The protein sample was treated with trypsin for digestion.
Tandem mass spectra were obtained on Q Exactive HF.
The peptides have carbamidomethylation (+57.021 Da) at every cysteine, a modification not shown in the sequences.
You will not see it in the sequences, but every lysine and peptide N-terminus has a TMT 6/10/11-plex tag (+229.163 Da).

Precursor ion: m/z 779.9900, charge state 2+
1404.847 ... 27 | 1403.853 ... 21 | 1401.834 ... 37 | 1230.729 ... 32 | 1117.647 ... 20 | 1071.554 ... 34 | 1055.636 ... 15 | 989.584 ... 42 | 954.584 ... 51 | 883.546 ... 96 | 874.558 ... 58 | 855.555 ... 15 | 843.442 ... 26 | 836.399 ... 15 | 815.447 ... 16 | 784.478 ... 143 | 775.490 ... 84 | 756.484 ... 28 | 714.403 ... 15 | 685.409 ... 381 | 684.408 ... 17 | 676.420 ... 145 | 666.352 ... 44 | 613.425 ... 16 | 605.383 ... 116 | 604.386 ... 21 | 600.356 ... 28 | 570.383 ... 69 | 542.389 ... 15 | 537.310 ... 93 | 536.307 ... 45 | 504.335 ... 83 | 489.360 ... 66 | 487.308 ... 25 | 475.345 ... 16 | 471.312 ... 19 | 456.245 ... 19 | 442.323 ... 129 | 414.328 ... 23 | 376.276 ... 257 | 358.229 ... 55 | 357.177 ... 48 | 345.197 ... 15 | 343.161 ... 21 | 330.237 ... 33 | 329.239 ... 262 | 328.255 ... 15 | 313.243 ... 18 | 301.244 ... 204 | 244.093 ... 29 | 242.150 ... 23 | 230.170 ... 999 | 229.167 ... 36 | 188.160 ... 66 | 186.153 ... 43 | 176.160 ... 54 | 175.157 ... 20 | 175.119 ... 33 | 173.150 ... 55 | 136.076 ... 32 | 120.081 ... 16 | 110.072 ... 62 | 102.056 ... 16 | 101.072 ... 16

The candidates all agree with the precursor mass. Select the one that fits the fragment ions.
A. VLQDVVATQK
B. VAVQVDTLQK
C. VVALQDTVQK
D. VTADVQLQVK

It's A: VLQDVVATQK. Matches among the b and y ions: 17 for A, 5 for B, 5 for C and 4 for D.

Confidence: 90%
Interpreted peaks: 101.072 [immonium Q], 230.170 [cleaved tag], 242.150 [LQ internal], 244.093 [QD internal], 301.244 [a1], 329.239 [b1], 343.161 [QDV internal], 357.177 [LQD internal], 376.276 [y1], 414.328 [a2], 442.323 [b2], 456.245 [LQDV internal], 487.308 [y2-NH3], 504.335 [y2], 542.389 [a3], 570.383 [b3], 605.383 [y3], 676.420 [y4], 685.409 [b4], 756.484 [a5], 775.490 [y5], 784.478 [b5], 855.555 [a6], 874.558 [y6], 883.546 [b6], 954.584 [b7], 989.584 [y7], 1055.636 [b8], 1117.647 [y8], 1230.729 [y9]